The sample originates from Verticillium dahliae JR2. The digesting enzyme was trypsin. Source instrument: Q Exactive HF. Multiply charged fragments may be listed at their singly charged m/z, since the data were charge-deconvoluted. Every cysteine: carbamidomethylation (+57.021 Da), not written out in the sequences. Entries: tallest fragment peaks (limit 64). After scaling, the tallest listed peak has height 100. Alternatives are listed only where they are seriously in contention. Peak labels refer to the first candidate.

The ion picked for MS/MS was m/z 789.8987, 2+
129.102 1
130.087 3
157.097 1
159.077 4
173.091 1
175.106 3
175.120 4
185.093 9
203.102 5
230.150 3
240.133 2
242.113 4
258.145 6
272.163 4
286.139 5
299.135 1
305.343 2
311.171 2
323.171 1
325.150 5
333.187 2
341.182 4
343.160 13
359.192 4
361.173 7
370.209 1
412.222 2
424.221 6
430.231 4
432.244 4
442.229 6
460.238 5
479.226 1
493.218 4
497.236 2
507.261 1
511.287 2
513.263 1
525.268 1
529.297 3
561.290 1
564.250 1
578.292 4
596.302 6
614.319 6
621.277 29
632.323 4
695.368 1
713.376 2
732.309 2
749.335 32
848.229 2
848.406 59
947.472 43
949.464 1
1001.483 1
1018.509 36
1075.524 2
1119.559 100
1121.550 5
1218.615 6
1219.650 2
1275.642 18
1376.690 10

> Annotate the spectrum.
y1 +R = 175.120; y3 +GT = 333.187; y4 +C = 493.218; y5 +A = 564.250; y6 +G = 621.277; y7 +Q = 749.335; y8 +V = 848.406; y9 +V = 947.472; y10 +A = 1018.509; y11 +T = 1119.559; y12 +V = 1218.615; y13 +G = 1275.642; y14 +T = 1376.690; b2 +TT = 203.102; b4 +TG = 361.173; b5 +V = 460.238; b6 +T = 561.290; b7 +A = 632.323; y7-NH3 = 732.309; y10-NH3 = 1001.483; b2-H2O = 185.093; b3-H2O = 286.139; b4-H2O = 343.160; b5-H2O = 442.229; b7-H2O = 614.319; b8-H2O = 713.376; a2 = 175.106; a5 = 432.244; int GV-CO = 129.102; int GV = 157.097; int TG = 159.077; int TA = 173.091; int TGV-H2O = 240.133; int TGV = 258.145; int VTA = 272.163; int TTGV = 359.192

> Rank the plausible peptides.
TTTGVTAVVQGACGTR, 0.99

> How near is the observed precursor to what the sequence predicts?
Error in ppm: -0.2 (calculated m/z 789.8989).

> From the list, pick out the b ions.
b2, b4, b5, b6 and b7.

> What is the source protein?
Amine oxidase domain-containing protein (BJF96_g8619, A0A2J8ECE4), residues 254 to 269.

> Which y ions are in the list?
y1, y3, y4, y5, y6, y7, y8, y9, y10, y11, y12, y13 and y14.